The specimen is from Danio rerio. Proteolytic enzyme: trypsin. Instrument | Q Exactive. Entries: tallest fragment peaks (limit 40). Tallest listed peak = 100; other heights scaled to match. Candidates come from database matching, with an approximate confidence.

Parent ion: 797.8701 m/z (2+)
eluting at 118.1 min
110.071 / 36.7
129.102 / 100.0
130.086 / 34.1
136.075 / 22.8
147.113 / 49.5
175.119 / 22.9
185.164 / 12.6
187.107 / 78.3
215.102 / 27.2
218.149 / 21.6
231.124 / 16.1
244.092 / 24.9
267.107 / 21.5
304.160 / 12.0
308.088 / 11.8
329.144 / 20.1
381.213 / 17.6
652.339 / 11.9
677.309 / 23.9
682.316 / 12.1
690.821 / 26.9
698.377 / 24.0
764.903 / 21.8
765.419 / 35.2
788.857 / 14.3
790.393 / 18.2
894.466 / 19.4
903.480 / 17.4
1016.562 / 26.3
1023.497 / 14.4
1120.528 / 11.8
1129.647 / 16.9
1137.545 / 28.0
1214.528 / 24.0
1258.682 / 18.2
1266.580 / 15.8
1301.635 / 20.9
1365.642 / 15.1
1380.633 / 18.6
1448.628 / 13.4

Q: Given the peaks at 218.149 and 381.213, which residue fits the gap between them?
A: Observed 163.064, residue mass 163.063, matched to tyrosine (Y).

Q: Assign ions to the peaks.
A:
| m/z | ion |
|---|---|
| 147.113 | y1 |
| 218.149 | y2 |
| 381.213 | y3 |
| 652.339 | y5 |
| 765.419 | y6 |
| 894.466 | y7 |
| 1137.545 | y9 |
| 1380.633 | y11 |
| 690.821 | y11++ |
| 215.102 | b2 |
| 329.144 | b3 |
| 1214.528 | b10 |
| 1448.628 | b12 |
| 129.102 | y1-H2O |
| 130.086 | y1-NH3 |
| 1120.528 | y9-NH3 |
| 187.107 | a2 |
| 788.857 | precursor-H2O++ |
| 244.092 | internal-NE |
| 136.075 | immonium Y |

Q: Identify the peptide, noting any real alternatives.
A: DVNENEELRDYAK, 99%

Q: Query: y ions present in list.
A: y1, y2, y3, y5, y6, y7, y9 and y11.

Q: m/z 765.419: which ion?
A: For m/z 765.419, the assignment is y6: the last 6 residues (LRDYAK), charge 1+.

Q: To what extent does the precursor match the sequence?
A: The error is -0.9 ppm, given a calculated m/z of 797.8708.

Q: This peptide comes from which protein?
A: C-type lectin domain family 3 member A (clec3a, A0A2R8Q4Q2), residues 103 to 115.